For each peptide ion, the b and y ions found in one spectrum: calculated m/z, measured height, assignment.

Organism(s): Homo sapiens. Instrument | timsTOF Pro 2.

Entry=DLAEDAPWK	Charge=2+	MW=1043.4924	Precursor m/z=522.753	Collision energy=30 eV
|Mass|Height|annotation|
|-----|-----|-----|
|229.118|34|b2|
|300.155|13|b3|
|333.192|39|y2|
|429.198|11|b4|
|430.245|60|y3|
|501.282|27|y4|
|616.309|84|y5|
|745.352|13|y6|
|816.389|100|y7|

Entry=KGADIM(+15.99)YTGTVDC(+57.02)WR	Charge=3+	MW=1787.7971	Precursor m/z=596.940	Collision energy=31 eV
|Mass|Height|annotation|
|-----|-----|-----|
|261.118|13|y3²⁺|
|316.657|72|b6²⁺|
|361.198|42|y2|
|447.200|70|y7²⁺|
|448.713|67|b8²⁺|
|477.223|77|b9²⁺|
|485.272|26|b5|
|521.229|79|y3|
|632.307|54|b6|
|636.256|100|y4|
|652.774|67|y10²⁺|
|735.324|39|y5|
|795.371|39|b7|
|836.372|61|y6|
|893.393|52|y7|
|896.418|40|b8|
|953.440|23|b9|
|994.441|30|y8|
|1157.504|36|y9|

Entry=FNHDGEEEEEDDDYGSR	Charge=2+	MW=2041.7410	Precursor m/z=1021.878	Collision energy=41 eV
|Mass|Height|annotation|
|-----|-----|-----|
|482.236|91|y4|
|514.204|75|b4|
|597.263|100|y5|
|700.269|85|b6|
|712.290|53|y6|
|956.359|77|y8|
|1087.396|78|b9|
|1343.487|61|y11|